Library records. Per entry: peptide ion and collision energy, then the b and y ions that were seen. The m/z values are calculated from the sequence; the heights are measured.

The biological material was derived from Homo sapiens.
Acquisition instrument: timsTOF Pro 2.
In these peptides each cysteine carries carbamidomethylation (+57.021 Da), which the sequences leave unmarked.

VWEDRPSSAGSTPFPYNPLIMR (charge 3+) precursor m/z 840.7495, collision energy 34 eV
306.159; 59 [y2+]
372.215; 49 [y6++]
502.273; 58 [y8++]
514.743; 66 [b9++]
530.225; 32 [b4+]
543.254; 60 [b10++]
575.807; 100 [y9++]
586.770; 56 [b11++]
624.334; 47 [y10++]
629.380; 60 [y5+]
637.294; 51 [b12++]
674.858; 65 [y11++]
685.820; 69 [b13++]
686.326; 10 [b5+]
718.374; 51 [y12++]
743.423; 46 [y6+]
759.355; 17 [b14++]
870.410; 25 [b7+]
906.487; 36 [y7+]
1003.539; 61 [y8+]
1085.501; 33 [b10+]
1150.608; 33 [y9+]
1172.533; 48 [b11+]
1247.661; 24 [y10+]
1273.581; 41 [b12+]
1370.634; 34 [b13+]

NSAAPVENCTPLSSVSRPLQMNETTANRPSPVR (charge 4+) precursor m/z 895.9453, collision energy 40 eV
273.119; 48 [b3+]
344.156; 100 [b4+]
441.209; 80 [b5+]
540.278; 69 [b6+]
669.320; 54 [b7+]

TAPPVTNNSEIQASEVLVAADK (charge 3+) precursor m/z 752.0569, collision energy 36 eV
404.214; 51 [y4+]
503.282; 43 [y5+]
616.366; 56 [y6+]
622.348; 52 [y12++]
681.357; 25 [b7+]
715.435; 66 [y7+]
844.477; 59 [y8+]
931.509; 40 [y9+]
1002.547; 100 [y10+]
1011.474; 32 [b10+]
1041.539; 48 [y20++]
1130.605; 47 [y11+]

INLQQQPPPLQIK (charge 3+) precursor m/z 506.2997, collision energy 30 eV
341.218; 100 [b3+]
396.753; 53 [y7++]
469.277; 49 [b4+]
598.392; 87 [y5+]
695.445; 48 [y6+]
725.394; 68 [b6+]
792.498; 64 [y7+]
1048.615; 40 [y9+]

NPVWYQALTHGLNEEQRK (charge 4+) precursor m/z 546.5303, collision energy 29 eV
402.204; 79 [y6++]
431.272; 79 [y3+]
487.257; 83 [y8++]
497.251; 32 [b4+]
555.786; 94 [y9++]
560.315; 70 [y4+]
606.310; 85 [y10++]
660.314; 41 [b5+]
662.852; 75 [y11++]
689.358; 94 [y5+]
698.371; 96 [y12++]
762.400; 80 [y13++]
788.373; 98 [b6+]
843.932; 100 [y14++]
859.410; 58 [b7+]
916.485; 58 [y7+]
936.971; 61 [y15++]
973.506; 72 [y8+]

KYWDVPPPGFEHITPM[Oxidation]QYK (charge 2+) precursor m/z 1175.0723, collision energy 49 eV
478.245; 100 [b3+]
585.270; 41 [y4+]
593.272; 85 [b4+]
682.323; 45 [y5+]
692.340; 43 [b5+]
783.371; 66 [y6+]

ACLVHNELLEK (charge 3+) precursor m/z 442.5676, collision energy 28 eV
389.239; 83 [y3+]
441.738; 100 [y7++]
491.272; 70 [y8++]
502.324; 54 [y4+]
547.814; 94 [y9++]
581.286; 67 [b5+]
590.295; 46 [b10++]
627.829; 73 [y10++]
631.366; 42 [y5+]
745.409; 75 [y6+]
824.372; 42 [b7+]
882.468; 49 [y7+]
937.456; 93 [b8+]

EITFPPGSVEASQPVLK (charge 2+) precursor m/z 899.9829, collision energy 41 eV
344.182; 100 [b3+]
456.318; 51 [y4+]
491.250; 77 [b4+]
584.377; 62 [y5+]
685.356; 94 [b6+]
742.446; 90 [y7+]
970.557; 53 [y9+]
1057.589; 35 [y10+]
1211.663; 48 [y12+]
1308.716; 96 [y13+]

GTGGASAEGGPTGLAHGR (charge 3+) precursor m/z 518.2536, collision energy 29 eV
305.675; 75 [y6++]
553.320; 59 [y5+]
561.786; 100 [y12++]
605.302; 85 [y13++]
610.342; 54 [y6+]
640.821; 59 [y14++]
669.331; 67 [y15++]
697.842; 79 [y16++]
808.442; 59 [y8+]
865.464; 85 [y9+]
922.485; 65 [y10+]

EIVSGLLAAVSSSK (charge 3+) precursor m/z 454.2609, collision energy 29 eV
243.134; 57 [b2+]
321.177; 34 [y3+]
408.209; 100 [y4+]
486.256; 51 [b5+]
507.277; 55 [y5+]
578.314; 70 [y6+]
599.340; 32 [b6+]
649.352; 46 [y7+]
712.424; 20 [b7+]
762.436; 59 [y8+]
783.461; 25 [b8+]
875.520; 37 [y9+]
1019.573; 35 [y11+]